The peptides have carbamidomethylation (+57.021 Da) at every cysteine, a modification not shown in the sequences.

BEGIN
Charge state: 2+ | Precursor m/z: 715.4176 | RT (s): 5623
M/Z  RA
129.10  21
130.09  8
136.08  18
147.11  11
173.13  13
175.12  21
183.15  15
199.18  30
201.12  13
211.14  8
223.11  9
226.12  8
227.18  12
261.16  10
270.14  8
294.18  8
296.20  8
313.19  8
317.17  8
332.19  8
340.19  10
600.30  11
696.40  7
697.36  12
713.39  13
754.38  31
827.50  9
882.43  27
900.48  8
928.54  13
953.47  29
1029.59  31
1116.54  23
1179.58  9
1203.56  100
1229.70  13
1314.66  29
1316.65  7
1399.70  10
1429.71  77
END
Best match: SLSITTSELPLLR, 90%
Modified residues: none | Molecular formula: C63H112N16O21 | Calculated monoisotopic mass: 1428.8188 Da | Mass error: +1.3 ppm | Matched intensity: 17% | Bond coverage: 5 of 12 | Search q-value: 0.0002 | Measured neutral mass: 1428.821 Da | Order not shown by the fragments: S1-L2, S3-I4, S7-L12
Annotation: 173.13 (a2); 175.12 (y1); 201.12 (b2); 270.14 (b3-18); 827.50 (y7); 928.54 (y8); 1029.59 (y9); 1229.70 (y11)
Apparently also in the isolation window: IISYAQGFMLMR, 2+, precursor 715.37. Ions: 227.18 (b2); 754.38 (y6); 882.43 (y7); 953.47 (y8); 1116.54 (y9); 1203.56 (y10); 1316.65 (y11)

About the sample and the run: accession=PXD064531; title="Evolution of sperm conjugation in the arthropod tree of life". Experimental condition: organism: Cuerna striata; material: spermatostyles (pooled from several males); extract: SDS-PAGE gel slice, in-gel tryptic digest; fraction: gel slice 2. Enzyme used for proteolysis: trypsin. Spectra from Orbitrap Fusion Lumos.